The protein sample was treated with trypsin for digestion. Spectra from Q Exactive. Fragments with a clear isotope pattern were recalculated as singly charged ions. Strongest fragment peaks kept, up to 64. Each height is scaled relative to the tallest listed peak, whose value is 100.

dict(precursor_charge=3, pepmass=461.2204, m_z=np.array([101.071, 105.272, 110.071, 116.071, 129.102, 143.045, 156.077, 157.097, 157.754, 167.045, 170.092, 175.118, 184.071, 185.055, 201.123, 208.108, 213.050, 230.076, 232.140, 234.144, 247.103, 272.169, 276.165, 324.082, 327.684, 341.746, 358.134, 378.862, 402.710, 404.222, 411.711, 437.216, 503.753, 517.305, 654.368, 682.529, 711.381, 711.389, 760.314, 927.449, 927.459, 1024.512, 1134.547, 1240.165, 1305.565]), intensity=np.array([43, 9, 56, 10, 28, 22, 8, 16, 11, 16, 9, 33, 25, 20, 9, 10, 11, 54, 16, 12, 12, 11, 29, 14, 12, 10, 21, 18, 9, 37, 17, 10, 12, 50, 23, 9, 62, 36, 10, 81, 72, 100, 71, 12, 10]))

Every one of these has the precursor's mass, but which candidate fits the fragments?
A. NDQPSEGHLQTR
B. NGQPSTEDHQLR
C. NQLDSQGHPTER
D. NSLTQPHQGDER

Answer: A
The matched b and y ions number 11 for A, 1 for B, 1 for C and 1 for D.

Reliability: confident
Peak annotations: 101.071 is Imm-Q | 110.071 is Imm-H | 175.118 is y1 | 213.050 is b2-NH3 | 230.076 is b2 | 276.165 is y2 | 327.684 is y5²⁺ | 358.134 is b3 | 404.222 is y3 | 411.711 is y7-H2O²⁺ | 503.753 is y9-H2O²⁺ | 517.305 is y4 | 654.368 is y5 | 711.389 is y6 | 927.459 is y8 | 1024.512 is y9 | 1134.547 is y10-H2O